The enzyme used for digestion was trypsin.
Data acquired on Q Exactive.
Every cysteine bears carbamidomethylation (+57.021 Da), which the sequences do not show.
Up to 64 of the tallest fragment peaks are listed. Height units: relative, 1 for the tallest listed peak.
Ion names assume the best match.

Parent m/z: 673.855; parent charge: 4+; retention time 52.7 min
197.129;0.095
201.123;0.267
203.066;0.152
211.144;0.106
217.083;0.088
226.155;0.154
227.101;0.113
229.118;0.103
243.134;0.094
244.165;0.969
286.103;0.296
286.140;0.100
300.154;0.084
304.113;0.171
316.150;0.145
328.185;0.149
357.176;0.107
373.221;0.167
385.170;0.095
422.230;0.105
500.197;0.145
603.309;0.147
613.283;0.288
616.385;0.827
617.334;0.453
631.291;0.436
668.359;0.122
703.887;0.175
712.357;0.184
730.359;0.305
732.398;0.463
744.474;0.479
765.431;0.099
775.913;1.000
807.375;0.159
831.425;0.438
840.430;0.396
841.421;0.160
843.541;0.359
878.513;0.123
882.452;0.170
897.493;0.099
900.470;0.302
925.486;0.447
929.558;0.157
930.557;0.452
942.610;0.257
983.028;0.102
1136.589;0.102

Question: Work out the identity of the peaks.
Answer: 201.12 TV internal, 203.07 b2, 217.08 DT internal, 226.16 y2-H2O, 229.12 DI internal, 243.13 LE internal, 244.17 y2, 286.10 b3-H2O, 300.15 GLE internal, 304.11 b3, 316.15 DTV internal, 328.19 VDI internal, 373.22 KPF internal, 385.17 b4-H2O, 500.20 b5-H2O, 613.28 b6-H2O, 616.39 y5, 617.33 y17^3, 631.29 b6, 703.89 y12^2, 712.36 b7-H2O, 730.36 b7, 732.40 y13^2, 744.47 y6, 775.91 y14^2, 831.43 y15-H2O^2, 840.43 y15^2, 843.54 y7, 882.45 b9-H2O, 900.47 b9, 925.49 y17^2, 942.61 y8

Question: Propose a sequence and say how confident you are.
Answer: SDTVDIVLGLESGADDYVVKPFKPK (prob. 99%)

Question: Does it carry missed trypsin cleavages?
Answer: It has none.

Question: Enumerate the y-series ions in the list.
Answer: y2, y5, y6, y7, y8, y12, y13, y14, y15 and y17.

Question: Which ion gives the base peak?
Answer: The peak at m/z 775.913 belongs to y14^2, i.e. the last 14 residues (SGADDYVVKPFKPK), charge 2+.